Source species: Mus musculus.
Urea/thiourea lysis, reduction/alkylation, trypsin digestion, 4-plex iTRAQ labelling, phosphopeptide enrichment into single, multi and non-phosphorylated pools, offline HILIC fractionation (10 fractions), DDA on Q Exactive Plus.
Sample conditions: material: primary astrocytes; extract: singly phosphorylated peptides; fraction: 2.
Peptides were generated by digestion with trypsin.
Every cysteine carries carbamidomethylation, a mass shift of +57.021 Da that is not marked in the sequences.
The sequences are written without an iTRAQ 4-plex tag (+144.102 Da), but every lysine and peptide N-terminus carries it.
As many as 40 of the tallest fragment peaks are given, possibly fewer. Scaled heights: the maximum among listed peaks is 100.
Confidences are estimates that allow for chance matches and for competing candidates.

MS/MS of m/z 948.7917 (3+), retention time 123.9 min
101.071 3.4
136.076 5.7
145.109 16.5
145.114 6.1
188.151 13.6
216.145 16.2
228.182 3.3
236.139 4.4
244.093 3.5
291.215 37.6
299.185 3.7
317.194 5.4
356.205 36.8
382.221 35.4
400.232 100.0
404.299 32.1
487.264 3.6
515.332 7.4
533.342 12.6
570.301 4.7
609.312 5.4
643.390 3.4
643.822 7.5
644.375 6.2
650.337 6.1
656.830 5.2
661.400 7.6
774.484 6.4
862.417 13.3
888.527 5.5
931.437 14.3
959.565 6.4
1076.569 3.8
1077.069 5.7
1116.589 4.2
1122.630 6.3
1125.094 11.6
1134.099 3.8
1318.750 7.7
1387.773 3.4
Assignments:
mz,ion
291.215,y_1 +K
404.299,y_2 +L
533.342,y_3 +E
661.400,y_4 +Q
774.484,y_5 +L
888.527,y_6 +N
959.565,y_7 +A
1122.630,y_8 +Y
1318.750,y_10 +PV
216.145,b_1 +A
317.194,b_2 +T
515.332,y_3-H2O
643.390,y_4-H2O
644.375,y_4-NH3
1387.773,y_11-H3PO4
1076.569,y_18-H3PO4²⁺
1125.094,y_19-H3PO4²⁺
299.185,b_2-H2O
400.232,b_3-H3PO4
188.151,a_1
650.337,internal-PPNQGR
101.071,immonium Q
136.076,immonium Y
145.109,intact tag
1077.069,y_18-H3PO4²⁺+i
Putative peptide: ATT[Phospho]PPNQGRPDS[Phospho]PVYANLQELK (0.98)
Modifications: phosphorylation on T3 and phosphorylation on S12; Molecular formula: C112[13C]6H192N32[15N]2O43P2; From protein: Rho GTPase-activating protein 12 (Arhgap12, Q8C0D4); Position in protein: 227-248; Organism: Mus musculus; Neutral mass: 2843.353 Da